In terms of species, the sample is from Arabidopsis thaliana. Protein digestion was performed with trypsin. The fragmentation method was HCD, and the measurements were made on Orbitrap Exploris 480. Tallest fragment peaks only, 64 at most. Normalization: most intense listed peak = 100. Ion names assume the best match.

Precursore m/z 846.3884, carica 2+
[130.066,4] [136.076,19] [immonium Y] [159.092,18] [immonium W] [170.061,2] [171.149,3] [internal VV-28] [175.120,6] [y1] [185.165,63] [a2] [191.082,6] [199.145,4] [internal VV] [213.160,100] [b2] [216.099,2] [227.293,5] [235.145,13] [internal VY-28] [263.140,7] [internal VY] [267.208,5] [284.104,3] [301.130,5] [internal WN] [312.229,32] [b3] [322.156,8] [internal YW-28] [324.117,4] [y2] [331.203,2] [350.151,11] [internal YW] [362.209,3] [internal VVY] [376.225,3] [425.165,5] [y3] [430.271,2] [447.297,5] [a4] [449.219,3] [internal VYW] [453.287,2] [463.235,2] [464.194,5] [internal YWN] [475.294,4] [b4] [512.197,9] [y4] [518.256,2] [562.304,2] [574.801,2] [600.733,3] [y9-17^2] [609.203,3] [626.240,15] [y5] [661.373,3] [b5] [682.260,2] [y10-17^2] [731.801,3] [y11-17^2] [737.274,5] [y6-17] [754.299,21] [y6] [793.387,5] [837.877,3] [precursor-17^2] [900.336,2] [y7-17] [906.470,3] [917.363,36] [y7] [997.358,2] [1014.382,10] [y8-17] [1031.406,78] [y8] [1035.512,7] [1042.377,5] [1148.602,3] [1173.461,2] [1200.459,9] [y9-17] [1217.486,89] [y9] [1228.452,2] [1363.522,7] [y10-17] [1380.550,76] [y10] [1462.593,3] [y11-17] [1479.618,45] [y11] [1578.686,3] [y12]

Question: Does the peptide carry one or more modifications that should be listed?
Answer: Yes. Reportable: methylthio (MMTS) blocking on C12.

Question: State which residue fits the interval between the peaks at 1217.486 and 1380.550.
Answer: Peak-to-peak difference 163.064; matches tyrosine (Y), residue mass 163.063.

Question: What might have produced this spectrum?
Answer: IVVYWNYQNSTC[Methylthio]R - very high, 99%

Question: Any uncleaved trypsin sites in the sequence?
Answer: None.